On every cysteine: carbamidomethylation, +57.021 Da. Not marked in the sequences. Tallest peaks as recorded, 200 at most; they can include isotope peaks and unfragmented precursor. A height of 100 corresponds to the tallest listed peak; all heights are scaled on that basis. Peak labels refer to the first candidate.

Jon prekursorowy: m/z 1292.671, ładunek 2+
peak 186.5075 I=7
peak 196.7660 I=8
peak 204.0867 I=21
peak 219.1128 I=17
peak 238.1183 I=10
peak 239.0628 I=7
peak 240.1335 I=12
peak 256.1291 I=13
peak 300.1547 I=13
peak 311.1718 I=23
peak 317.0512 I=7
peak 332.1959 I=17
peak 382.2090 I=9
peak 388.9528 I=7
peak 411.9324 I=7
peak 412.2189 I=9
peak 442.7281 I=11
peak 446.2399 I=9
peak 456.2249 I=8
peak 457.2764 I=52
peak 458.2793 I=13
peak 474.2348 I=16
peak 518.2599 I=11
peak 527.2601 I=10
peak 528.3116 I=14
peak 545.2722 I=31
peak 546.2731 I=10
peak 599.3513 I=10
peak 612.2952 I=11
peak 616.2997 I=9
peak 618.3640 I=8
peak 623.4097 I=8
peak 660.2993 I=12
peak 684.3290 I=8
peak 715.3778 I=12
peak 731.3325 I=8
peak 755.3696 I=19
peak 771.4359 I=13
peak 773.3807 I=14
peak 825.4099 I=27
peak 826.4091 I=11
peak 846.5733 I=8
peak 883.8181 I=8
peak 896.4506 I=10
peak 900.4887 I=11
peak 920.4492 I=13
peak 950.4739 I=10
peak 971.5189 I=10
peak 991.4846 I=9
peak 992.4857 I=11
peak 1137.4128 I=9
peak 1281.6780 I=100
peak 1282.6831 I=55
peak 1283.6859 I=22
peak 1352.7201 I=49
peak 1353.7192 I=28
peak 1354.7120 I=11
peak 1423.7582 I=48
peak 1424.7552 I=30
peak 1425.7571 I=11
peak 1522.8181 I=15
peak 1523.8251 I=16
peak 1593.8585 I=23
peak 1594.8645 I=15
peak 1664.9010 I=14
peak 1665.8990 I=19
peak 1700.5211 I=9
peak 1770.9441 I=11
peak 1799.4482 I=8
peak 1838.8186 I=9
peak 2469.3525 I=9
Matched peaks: 1281.6780 = y15; 1282.6831 = y15 isotope; 457.2764 = y5; 1352.7201 = y16; 1423.7582 = y17; 545.2722 = int. PSAFAA; 1424.7552 = y17 isotope; 1353.7192 = y16 isotope; 311.1718 = int. AAPA; 1593.8585 = y19; 1283.6859 = y15 2nd isotope; 1665.8990 = y20 isotope; 755.3696 = b8-H2O; 219.1128 = b2; 332.1959 = b3; 1523.8251 = y18 isotope; 474.2348 = int. PSAFA; 1522.8181 = y18; 1594.8645 = y19 isotope; 1664.9010 = y20; 773.3807 = b8; 528.3116 = y6; 300.1547 = int. LAD; 771.4359 = y9; 256.1291 = int. PSA; 920.4492 = b9; 458.2793 = y5 isotope; 240.1335 = int. AAP; 900.4887 = y10; 518.2599 = b5; 1425.7571 = y17 2nd isotope; 1354.7120 = y16 2nd isotope; 238.1183 = int. PSA-H2O; 546.2731 = int. PSAFAA isotope; 599.3513 = y7; 971.5189 = y11; 382.2090 = int. PAAAA; 991.4846 = b10; 684.3290 = b7-H2O
Peptide: AFLADPSAFAAVAAPAAAAETAAAPAAAK (high, 99%)
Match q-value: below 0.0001 | Order taken from the database: A1-F2, A4-D5, P6-A8, P15-A18, T21-A22, P25-K29

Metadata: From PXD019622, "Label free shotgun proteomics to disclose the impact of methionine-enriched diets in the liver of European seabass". The sample analysed here came from Dicentrarchus labrax. Digestion protease: trypsin. The instrument in this experiment was Q Exactive.